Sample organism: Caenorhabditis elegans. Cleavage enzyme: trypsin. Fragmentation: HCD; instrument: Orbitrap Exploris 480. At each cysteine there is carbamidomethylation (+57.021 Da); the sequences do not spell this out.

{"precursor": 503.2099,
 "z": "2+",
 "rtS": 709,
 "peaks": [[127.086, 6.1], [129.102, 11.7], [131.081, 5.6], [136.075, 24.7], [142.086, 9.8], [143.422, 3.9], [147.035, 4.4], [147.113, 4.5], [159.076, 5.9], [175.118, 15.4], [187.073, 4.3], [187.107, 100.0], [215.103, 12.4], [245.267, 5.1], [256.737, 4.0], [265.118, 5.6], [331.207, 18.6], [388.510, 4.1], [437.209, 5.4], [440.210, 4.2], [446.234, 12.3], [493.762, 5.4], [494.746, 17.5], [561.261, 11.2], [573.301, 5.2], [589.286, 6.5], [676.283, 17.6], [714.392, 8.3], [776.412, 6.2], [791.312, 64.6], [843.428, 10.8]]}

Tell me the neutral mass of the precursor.
Using (m/z − 1.00728) × 2, the mass is 1004.405 Da.

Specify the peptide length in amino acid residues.
Length: 9 residues.

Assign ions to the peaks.
175.118 (y1 +R); 331.207 (y3 +GV); 446.234 (y4 +D); 561.261 (y5 +D); 676.283 (y6 +D); 791.312 (y7 +D); 215.103 (b2 +DV); 187.107 (a2)

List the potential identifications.
DVDDDDGVR (confident, 99%)

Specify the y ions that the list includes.
y1, y3, y4, y5, y6 and y7.